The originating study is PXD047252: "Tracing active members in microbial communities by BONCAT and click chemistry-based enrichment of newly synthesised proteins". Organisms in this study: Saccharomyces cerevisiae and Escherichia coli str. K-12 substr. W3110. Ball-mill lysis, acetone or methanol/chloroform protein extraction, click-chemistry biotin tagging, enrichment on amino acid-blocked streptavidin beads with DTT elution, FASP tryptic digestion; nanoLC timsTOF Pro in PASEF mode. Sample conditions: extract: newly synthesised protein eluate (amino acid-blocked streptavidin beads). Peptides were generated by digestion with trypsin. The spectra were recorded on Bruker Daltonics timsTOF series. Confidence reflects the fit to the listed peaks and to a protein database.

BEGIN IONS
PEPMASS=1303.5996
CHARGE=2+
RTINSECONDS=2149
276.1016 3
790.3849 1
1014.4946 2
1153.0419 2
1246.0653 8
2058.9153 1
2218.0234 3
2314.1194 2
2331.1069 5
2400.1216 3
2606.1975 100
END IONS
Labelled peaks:
m/z 2606.1975: prec
m/z 1246.0653: b24^2
m/z 2331.1069: b23
m/z 2218.0234: b22
m/z 276.1016: y2
m/z 1153.0419: y22^2
Possible identities:
1. SVDPSRPVQYEGGGADTTATDIIC(+57.02)P [weak, 60%]
2. something else [weak, 40%]